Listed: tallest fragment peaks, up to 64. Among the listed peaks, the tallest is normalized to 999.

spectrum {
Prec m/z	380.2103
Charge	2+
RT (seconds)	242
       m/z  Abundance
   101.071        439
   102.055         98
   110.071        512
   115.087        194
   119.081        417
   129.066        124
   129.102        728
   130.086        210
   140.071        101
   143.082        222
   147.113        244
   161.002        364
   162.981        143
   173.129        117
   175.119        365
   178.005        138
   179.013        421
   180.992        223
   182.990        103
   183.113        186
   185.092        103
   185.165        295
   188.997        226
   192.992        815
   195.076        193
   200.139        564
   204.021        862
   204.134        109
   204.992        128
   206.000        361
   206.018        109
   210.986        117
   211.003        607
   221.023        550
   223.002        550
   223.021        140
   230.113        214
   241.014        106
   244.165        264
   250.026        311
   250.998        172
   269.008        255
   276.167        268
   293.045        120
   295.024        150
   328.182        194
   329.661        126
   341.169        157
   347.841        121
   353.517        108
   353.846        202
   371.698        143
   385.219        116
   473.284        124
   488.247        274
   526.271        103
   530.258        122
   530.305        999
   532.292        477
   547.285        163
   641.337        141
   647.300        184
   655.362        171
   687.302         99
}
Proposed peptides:
#1 TQGGAVAR, probability 0.90
Molecular formula: C30H54N12O11
Calculated monoisotopic mass: 758.4035 Da
Intensity explained: 14%
Bonds covered: 3 of 7
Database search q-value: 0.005
Order not fixed by the main ion series: T1-Q2, G4-A7
Ions assigned: 101.07: imm. Q; 175.12: y1; 230.11: b2; 371.70: p-NH3++; 473.28: y5; 530.31: y6; 641.34: y7-NH3

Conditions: The protein sample was treated with trypsin for digestion. Mass spectrometer Orbitrap Exploris 480, fragmentation HCD.